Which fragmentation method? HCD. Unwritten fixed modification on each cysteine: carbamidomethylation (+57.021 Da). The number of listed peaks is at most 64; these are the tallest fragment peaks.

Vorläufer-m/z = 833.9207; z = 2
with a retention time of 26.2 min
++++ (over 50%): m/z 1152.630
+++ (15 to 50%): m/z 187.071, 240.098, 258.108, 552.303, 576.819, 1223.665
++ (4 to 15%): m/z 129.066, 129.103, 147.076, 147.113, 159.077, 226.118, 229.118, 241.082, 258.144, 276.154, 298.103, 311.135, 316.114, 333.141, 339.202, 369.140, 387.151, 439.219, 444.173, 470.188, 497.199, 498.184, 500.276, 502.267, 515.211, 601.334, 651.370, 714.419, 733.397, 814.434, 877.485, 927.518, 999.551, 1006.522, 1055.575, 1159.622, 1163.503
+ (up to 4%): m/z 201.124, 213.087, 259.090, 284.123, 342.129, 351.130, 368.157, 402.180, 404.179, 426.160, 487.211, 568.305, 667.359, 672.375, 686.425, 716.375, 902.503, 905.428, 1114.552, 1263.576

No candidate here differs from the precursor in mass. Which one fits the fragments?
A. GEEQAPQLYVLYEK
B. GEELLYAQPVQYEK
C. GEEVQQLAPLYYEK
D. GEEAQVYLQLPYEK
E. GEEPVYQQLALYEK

A
Ion matches (b and y): 15 for A, 5 for B, 5 for C, 9 for D and 6 for E.

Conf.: 0.99
Fragment ions: 129.103 = y1-H2O, 147.113 = y1, 159.077 = a2, 187.071 = b2, 226.118 = int(PQ), 240.098 = int(EQ-H2O), 258.108 = int(EQ), 258.144 = y2-H2O, 276.154 = y2, 298.103 = b3-H2O, 316.114 = b3, 339.202 = int(PQL), 369.140 = int(EEQ-H2O), 387.151 = int(EEQ), 426.160 = b4-H2O, 439.219 = y3, 444.173 = b4, 497.199 = b5-H2O, 498.184 = b5-NH3, 502.267 = int(PQLY), 515.211 = b5, 552.303 = y4, 568.305 = y9-NH3++, 576.819 = y9++, 601.334 = int(PQLYV), 651.370 = y5, 667.359 = y11-H2O++, 714.419 = int(PQLYVL), 814.434 = y6, 927.518 = y7, 1055.575 = y8, 1152.630 = y9, 1223.665 = y10